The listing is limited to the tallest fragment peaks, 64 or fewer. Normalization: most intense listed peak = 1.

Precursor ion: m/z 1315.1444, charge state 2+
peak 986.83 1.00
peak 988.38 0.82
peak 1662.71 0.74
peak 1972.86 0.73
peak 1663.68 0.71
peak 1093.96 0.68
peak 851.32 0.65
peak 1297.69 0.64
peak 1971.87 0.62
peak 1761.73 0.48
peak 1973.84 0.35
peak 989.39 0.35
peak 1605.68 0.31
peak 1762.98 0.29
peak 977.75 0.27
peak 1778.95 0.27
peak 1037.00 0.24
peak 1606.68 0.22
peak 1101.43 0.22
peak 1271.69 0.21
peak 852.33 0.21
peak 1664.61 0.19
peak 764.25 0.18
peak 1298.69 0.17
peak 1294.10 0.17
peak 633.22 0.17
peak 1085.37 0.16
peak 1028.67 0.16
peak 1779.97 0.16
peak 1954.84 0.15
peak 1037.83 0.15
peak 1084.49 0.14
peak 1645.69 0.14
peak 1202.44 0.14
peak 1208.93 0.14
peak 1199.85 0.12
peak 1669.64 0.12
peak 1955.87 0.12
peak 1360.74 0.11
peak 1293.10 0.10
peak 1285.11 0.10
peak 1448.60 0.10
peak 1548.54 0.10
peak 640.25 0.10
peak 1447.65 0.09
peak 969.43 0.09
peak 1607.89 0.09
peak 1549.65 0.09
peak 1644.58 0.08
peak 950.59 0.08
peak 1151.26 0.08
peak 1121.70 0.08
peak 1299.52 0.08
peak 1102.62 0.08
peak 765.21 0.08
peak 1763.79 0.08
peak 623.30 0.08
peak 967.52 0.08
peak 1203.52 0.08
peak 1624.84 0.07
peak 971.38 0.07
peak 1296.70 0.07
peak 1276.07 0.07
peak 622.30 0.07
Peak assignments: [(633.22, "y5"), (640.25, "b6-H2O"), (764.25, "y6"), (765.21, "y6 isotope"), (851.32, "y7"), (852.33, "y7 isotope"), (950.59, "b9-NH3"), (967.52, "b9"), (971.38, "y8-NH3"), (986.83, "y18++"), (988.38, "y8"), (989.39, "y8 isotope"), (1037.00, "y19++"), (1084.49, "y9-NH3 or y20-H2O++"), (1093.96, "y20++"), (1101.43, "y9"), (1102.62, "y9 isotope"), (1151.26, "y21++"), (1202.44, "y10"), (1203.52, "y10 isotope"), (1296.70, "b13-NH3"), (1447.65, "y12"), (1548.54, "y13"), (1549.65, "y13 isotope"), (1605.68, "y14"), (1606.68, "y14 isotope"), (1624.84, "b16-NH3"), (1644.58, "y15-H2O"), (1645.69, "y15-NH3"), (1662.71, "y15"), (1663.68, "y15 isotope"), (1761.73, "y16"), (1778.95, "b17"), (1779.97, "b17 isotope"), (1954.84, "y18-NH3"), (1955.87, "y18-NH3 isotope"), (1971.87, "y18"), (1972.86, "y18 isotope")]
Candidate sequences:
1. TLNDLTPIVGGTMNTIHSMTNDQR (0.99)
PTMs: none
Mass error: +4.1 ppm
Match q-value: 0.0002
Neutral mass: 2628.274 Da
Order not fixed by the main ion series: T1-N3, P7-I8, M13-N14, T20-R24

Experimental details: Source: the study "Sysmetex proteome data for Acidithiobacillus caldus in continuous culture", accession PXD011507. The sample material stems from Acidithiobacillus caldus. Recorded for this sample: strain: DSM 8584; genome: GCF_000175575.2; setting: axenic continuous culture, 38 °C; medium: Mackintosh basal salt medium with 5 mM potassium tetrathionate, pH 2.0. Cleavage enzyme: trypsin. Instrument and fragmentation method: LTQ Orbitrap Elite, CID. Fragment masses are of low resolution, good to about 0.5 m/z.